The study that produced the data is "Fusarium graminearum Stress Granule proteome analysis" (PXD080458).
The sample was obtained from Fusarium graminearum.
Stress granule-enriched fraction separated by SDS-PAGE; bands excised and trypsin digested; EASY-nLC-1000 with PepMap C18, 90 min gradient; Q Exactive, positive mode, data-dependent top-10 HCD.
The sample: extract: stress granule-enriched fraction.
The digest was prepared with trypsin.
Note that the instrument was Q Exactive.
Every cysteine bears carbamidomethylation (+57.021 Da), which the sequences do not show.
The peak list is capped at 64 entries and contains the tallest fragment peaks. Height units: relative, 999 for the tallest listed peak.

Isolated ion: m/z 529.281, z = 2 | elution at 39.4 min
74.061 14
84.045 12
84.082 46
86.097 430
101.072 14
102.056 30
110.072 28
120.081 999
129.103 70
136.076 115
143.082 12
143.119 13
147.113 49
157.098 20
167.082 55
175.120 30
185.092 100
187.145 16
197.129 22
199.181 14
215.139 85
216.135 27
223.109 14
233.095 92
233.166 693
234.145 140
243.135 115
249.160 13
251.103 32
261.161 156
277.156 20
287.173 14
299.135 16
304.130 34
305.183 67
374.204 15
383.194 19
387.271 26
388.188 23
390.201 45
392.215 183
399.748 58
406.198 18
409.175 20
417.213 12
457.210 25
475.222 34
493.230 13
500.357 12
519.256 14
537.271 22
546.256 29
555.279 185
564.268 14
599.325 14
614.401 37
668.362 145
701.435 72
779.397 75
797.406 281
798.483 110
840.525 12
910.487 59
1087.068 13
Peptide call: FLEIYSASK (prob. 99%)
Modifications: none; Formula: C50H76N10O15; Calculated mass: 1056.5492 Da; Cleavages seen: 8 of 8; Organism: Gibberella zeae; Neutral mass: 1056.547 Da
Fragment matches:
| m/z | ion |
|---|---|
| 84.05 | Imm-E-H2O |
| 84.08 | Imm-K-NH3 |
| 86.10 | Imm-L/I |
| 102.06 | Imm-E |
| 120.08 | Imm-F |
| 129.10 | y1-H2O |
| 136.08 | Imm-Y |
| 147.11 | y1 |
| 215.14 | int. LE-CO |
| 216.14 | y2-H2O |
| 223.11 | int. YS-CO |
| 233.17 | a2 |
| 234.15 | y2 |
| 243.14 | int. LE |
| 249.16 | int. IY-CO |
| 251.10 | int. YS |
| 261.16 | b2 |
| 277.16 | int. IY |
| 287.17 | y3-H2O |
| 305.18 | y3 |
| 374.20 | y4-H2O |
| 388.19 | int. EIY-H2O |
| 390.20 | b3 |
| 392.22 | y4 |
| 406.20 | int. EIY |
| 409.18 | int. YSAS |
| 493.23 | int. EIYS |
| 537.27 | y5-H2O |
| 555.28 | y5 |
| 668.36 | y6 |
| 779.40 | y7-H2O |
| 797.41 | y7 |
| 910.49 | y8 |
Likely co-fragmented peptide: EMPSNLVLR/2 at m/z 529.79, with y1 175.12, y3 387.27, y4 500.36, y5 614.40, y6 701.44, y7 798.48